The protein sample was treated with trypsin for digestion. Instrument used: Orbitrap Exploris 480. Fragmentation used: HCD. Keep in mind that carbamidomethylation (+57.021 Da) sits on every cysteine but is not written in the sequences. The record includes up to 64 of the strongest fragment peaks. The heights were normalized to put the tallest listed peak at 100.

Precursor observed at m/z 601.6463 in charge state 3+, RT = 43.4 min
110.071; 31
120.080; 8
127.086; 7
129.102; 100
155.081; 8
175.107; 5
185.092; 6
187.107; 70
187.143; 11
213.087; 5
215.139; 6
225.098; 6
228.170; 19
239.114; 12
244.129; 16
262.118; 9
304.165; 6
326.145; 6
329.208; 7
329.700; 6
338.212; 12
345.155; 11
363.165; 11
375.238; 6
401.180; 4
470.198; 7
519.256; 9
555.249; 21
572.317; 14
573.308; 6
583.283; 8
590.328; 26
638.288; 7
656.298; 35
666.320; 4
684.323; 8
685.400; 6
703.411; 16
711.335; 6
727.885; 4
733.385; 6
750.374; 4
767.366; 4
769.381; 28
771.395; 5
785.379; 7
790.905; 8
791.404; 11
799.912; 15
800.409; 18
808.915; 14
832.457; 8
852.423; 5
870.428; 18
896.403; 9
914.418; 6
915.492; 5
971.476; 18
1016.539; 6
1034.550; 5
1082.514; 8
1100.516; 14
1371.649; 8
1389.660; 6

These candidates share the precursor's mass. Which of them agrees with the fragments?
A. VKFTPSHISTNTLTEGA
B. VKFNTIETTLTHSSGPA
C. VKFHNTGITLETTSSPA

Answer: B (VKFNTIETTLTHSSGPA). Matched b and y ions per candidate: 3 for A, 16 for B and 5 for C.

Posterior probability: 0.99
Peak labels: imm(H) = 110.071 | imm(F) = 120.080 | GP-CO internal = 127.086 | GP internal = 155.081 | y2 = 187.107 | TI-CO internal = 187.143 | TI internal = 215.139 | HS internal = 225.098 | b2 = 228.170 | TH internal = 239.114 | y3 = 244.129 | FN internal = 262.118 | THS internal = 326.145 | FNT-H2O internal = 345.155 | FNT internal = 363.165 | b3 = 375.238 | y6 = 555.249 | b5-H2O = 572.317 | b5 = 590.328 | y7-H2O = 638.288 | y7 = 656.298 | b6-H2O = 685.400 | b6 = 703.411 | b13-H2O++ = 727.885 | y8 = 769.381 | b14-H2O++ = 771.395 | b15-H2O++ = 799.912 | b15-H2O++ iso1 = 800.409 | b15++ = 808.915 | b7 = 832.457 | y16++ = 852.423 | y9 = 870.428 | b8-H2O = 915.492 | y10 = 971.476 | b9-H2O = 1016.539 | b9 = 1034.550 | y11-H2O = 1082.514 | y11 = 1100.516